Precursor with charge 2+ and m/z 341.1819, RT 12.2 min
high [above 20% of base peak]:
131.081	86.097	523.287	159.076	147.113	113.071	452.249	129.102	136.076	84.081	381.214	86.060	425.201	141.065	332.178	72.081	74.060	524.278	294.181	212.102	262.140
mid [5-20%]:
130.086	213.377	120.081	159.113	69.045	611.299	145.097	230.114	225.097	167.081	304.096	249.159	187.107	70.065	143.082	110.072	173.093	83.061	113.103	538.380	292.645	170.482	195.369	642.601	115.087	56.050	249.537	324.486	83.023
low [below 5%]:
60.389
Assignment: GTAASFK, 99%
Modified residues: none; Calculated monoisotopic mass: 680.3493 Da; Precursor error: -0.1 ppm; Matched intensity: 58%; Backbone bonds with an ion: 5 of 6; Neutral mass: 680.349 Da; Stretches of unproven order: G1-T2
Identified fragments:
- y1+, 147.113
- y2+, 294.181
- y3+, 381.214
- y4+, 452.249
- y5+, 523.287
- b2+, 159.076
- b3+, 230.114
- y1-H2O+, 129.102
- y1-NH3+, 130.086
- b2-H2O+, 141.065
- b3-H2O+, 212.102
- a2+, 131.081
- prec-H2O++, 332.178
- int. AA-CO, 115.087
- int. AA, 143.082
- int. TA-CO, 145.097
- int. TA, 173.093
- T immonium, 74.060
- K-NH3 immonium, 84.081
- F immonium, 120.081

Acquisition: Species sampled: Maribacter sp. MAR_2009_72. Cells pelleted, bead-beating lysis, short SDS-PAGE run, in-gel trypsin digestion, C18 desalting; EASY-nLC 1200 with self-packed C18 column, 85 min gradient, Q Exactive HF data-dependent top 15 acquisition, label-free quantification. Recorded for this sample: strain: MAR_2009_72 (DSM 29384); material: cells; medium: HaHa_100V with 0.3 g/L casamino acids; treatment: galactose; dose: 2 g/L; time: harvest at OD600 0.25. Enzymatic digestion was performed using trypsin. Setup: Q Exactive HF, HCD.